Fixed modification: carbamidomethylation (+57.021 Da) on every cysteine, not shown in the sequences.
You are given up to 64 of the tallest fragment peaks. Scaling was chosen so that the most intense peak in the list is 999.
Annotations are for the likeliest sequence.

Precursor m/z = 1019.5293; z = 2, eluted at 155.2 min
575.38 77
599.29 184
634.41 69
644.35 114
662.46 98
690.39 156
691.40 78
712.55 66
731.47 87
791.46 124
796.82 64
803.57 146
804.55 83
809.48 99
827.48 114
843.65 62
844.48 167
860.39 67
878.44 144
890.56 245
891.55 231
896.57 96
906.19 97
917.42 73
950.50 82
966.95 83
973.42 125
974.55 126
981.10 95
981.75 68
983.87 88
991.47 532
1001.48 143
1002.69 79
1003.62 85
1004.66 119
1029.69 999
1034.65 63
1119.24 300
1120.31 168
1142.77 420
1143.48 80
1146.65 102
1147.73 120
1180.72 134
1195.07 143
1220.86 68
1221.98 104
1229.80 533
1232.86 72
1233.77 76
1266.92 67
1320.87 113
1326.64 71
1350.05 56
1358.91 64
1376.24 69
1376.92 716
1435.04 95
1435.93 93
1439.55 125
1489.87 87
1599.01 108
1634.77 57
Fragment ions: 634.41: a7, 644.35: b7-H2O, 662.46: b7, 690.39: y6, 691.40: y6 isotope, 791.46: b8-H2O, 803.57: y7, 804.55: y7 isotope, 809.48: b8, 878.44: b9-H2O, 896.57: b9, 991.47: y18²⁺ or b10-H2O, 1029.69: y9, 1142.77: y10, 1229.80: y11, 1358.91: y12-H2O, 1376.92: y12, 1489.87: y13
Call: GSASDMIFSIPELIETLSK (strong)
Chemical formula: C90H148N20O31S
Calculated mass: 2037.0340 Da
Cleavages seen: 7 of 18
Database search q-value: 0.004
Protein: Oxaloacetate tautomerase YisK (yisK, O06724)
Protein positions: 234-252
Observed mass: 2037.044 Da
Order not shown by the fragments: G1-M6, P11-E12, I14-K19

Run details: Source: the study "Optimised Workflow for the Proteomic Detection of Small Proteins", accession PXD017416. The origin of the sample is Bacillus subtilis subsp. subtilis str. 168. Experimental condition: strain: 168 trp+; material: cells; extract: trypsin digest; method: LTQ Orbitrap Elite, CID. Proteins were subjected to digestion with trypsin. Fragmentation: CID. Fragment masses are of low resolution, good to about 0.5 m/z.